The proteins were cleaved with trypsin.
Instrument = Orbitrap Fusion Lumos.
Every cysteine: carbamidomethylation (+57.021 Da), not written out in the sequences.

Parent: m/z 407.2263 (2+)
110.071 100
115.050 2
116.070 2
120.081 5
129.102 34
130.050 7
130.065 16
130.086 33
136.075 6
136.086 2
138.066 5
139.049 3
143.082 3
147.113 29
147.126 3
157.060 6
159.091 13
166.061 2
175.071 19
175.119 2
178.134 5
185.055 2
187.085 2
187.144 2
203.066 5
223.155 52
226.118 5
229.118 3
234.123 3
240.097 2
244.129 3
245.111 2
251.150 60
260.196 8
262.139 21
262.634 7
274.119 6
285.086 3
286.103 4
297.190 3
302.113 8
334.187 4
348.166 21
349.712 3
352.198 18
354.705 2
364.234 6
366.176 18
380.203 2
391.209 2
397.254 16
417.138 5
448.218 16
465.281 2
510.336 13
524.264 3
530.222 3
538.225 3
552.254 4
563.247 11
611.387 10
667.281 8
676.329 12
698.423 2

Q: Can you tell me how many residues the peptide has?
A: Length: 7 residues.

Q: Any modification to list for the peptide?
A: Negative.

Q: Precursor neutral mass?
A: 812.438 Da = 2 × (m/z − 1.00728).

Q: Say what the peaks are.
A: H immonium = 110.071, y(1)-H2O = 129.102, y(1)-NH3 = 130.086, y(1) = 147.113, a(2) = 175.071, b(2)-H2O = 185.055, b(2) = 203.066, y(2) = 260.196, b(3)-H2O = 286.103, y(5)-H2O^2 = 297.190, internal-TLH-H2O = 334.187, y(6)^2 = 349.712, internal-TLH = 352.198, internal-LHL = 364.234, y(3) = 397.254, internal-TLHL = 465.281, y(4) = 510.336, y(5) = 611.387, y(6) = 698.423

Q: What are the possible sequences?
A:
- DSTLHLK: secure, 99%

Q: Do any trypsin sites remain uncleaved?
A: Zero.

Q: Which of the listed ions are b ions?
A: b2.

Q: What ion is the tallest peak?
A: m/z 110.071 is identified as H immonium, representing the immonium ion of histidine.

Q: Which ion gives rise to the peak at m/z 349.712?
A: The signal at m/z 349.712 is annotated y(6)^2: the last 6 residues (STLHLK), charge 2+.